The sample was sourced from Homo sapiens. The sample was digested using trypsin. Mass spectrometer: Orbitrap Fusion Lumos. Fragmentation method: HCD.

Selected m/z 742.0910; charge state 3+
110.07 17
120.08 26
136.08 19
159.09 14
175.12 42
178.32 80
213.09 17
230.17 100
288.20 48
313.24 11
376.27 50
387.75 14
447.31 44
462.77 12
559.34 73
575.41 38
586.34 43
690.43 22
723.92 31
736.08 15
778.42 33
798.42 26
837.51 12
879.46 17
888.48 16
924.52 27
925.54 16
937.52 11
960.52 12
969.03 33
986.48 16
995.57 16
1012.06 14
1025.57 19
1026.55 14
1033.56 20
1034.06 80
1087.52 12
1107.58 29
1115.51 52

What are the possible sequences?
FSK[+229.1629]ADTIDTIEK[+229.1629]EIR [0.99]

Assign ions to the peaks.
tag ion	230.17
y7^2	559.34
y2	288.20
y1	175.12
b5	778.42
b13^2	969.03
y10^2	723.92
b8	1107.58
immonium F	120.08
b14^2	1025.57
b6	879.46
y13^2	995.57
precursor-H2O^3	736.08
y4^2	387.75
b13-NH3^2	960.52

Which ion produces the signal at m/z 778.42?
Ion b5 is the peak at m/z 778.42: the first 5 residues (FSKAD), charge 1+.

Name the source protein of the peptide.
Ubiquitin carboxyl-terminal hydrolase 15 (USP15, Q9Y4E8), residues 152 to 166.